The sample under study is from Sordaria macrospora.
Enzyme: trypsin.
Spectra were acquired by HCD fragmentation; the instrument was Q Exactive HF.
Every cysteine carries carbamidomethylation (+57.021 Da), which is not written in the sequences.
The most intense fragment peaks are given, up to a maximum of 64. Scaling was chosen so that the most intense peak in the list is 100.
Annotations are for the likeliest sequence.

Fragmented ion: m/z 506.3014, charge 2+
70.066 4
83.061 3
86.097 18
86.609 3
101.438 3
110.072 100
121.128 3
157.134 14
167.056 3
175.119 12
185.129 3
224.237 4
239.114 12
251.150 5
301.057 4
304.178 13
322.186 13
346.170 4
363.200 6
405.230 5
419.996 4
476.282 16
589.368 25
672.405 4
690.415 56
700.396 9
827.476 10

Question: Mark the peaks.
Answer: 86.097 = imm L/I | 110.072 = imm H | 157.134 = a2 | 175.119 = y1 | 185.129 = b2 | 239.114 = int(HT) | 251.150 = int(LH) | 304.178 = b3-18 | 322.186 = b3 | 346.170 = y3-17 | 363.200 = y3 | 405.230 = b4-18 | 476.282 = y4 | 589.368 = y5 | 672.405 = y6-18 | 690.415 = y6 | 827.476 = y7

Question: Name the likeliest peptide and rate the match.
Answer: ALHTIISTR
Chance of being right: 0.99

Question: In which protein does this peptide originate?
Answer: TATA-binding protein interacting (TIP20) domain-containing protein (SMACR_07972, A0A8S8ZMD9), residues 401 to 409.

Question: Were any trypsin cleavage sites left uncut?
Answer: No, none.

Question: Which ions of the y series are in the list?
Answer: y1, y3, y4, y5, y6 and y7.